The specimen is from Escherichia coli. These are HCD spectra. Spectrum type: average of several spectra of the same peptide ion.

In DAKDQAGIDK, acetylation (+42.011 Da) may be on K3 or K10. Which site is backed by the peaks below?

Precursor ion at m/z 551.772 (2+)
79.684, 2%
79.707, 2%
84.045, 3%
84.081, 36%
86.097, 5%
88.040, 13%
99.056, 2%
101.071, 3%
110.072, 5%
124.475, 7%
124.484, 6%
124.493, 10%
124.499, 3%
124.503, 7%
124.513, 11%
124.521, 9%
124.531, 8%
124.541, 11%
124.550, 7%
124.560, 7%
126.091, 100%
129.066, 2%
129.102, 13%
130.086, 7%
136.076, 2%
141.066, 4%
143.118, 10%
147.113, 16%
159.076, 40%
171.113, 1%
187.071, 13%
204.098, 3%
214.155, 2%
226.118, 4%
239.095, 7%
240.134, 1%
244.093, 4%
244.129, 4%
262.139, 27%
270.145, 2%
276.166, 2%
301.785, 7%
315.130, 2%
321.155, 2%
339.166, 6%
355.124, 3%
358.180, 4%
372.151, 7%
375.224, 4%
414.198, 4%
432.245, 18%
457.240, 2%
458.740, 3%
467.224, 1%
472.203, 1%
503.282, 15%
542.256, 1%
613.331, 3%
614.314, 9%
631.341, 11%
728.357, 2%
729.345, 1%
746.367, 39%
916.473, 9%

The modification sits at K3, so the peptide is DAK(ac)DQAGIDK. Checked against y2 at 262.139, y4 at 432.245 and y7 at 746.367: K3 fits, no fit for K10.

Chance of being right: 99%
Interpreted peaks: 126.091 K(ac)-NH3 immonium, 159.076 a2, 746.367 y7, 84.081 K-NH3 immonium, 262.139 y2, 432.245 y4, 147.113 y1, 503.282 y5, 187.071 b2, 88.040 a1, 129.102 y1-H2O, 631.341 y6, 143.118 K(ac) immonium, 916.473 y8, 614.314 y6-NH3, 130.086 y1-NH3, 372.151 int(DQAG), 339.166 b3-H2O, 86.097 L/I immonium, 375.224 y3, 244.093 int(DQ), 414.198 int(K(ac)DQ), 244.129 y2-H2O, 84.045 Q-NH3 immonium, 101.071 Q immonium, 458.740 y8 2+, 613.331 y6-H2O, 315.130 int(DQA), 129.066 int(AG), 728.357 y7-H2O, 171.113 int(GI), 729.345 y7-NH3, 472.203 b4